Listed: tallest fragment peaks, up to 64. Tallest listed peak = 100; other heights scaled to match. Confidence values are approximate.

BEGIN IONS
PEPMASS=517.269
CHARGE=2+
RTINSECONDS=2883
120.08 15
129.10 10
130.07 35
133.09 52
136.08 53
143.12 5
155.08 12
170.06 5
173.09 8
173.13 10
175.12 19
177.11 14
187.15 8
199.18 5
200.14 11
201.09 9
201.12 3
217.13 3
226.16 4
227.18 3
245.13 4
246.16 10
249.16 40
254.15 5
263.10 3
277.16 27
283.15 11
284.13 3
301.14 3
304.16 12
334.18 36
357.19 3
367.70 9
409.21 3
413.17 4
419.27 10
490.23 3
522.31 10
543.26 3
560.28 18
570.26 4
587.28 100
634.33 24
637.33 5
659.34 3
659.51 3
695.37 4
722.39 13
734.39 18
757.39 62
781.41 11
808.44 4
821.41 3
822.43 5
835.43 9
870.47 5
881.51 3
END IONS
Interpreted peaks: 175.12 [y1], 304.16 [y2], 490.23 [y4], 587.28 [y5], 757.39 [y7], 870.47 [y8], 277.16 [b2], 334.18 [b3], 570.26 [y5-17], 249.16 [a2], 155.08 [internal-PG], 284.13 [internal-PGE], 136.08 [imm(Y)]
Candidate peptides:
  YLGIPGEER (99%)
Mods: none; Formula: C46H72N12O15; Monoisotopic mass: 1032.5240 Da; Matched intensity: 48%; Bonds covered: 7 of 8; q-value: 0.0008
Likely also present: AETPDFSIR, 2+, precursor 518.26. Ions: 201.09 [b2], 522.31 [y4], 637.33 [y5], 734.39 [y6], 835.43 [y7]

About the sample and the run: Digestion was done with trypsin. Fragment spectra were generated by HCD and measured on Q Exactive.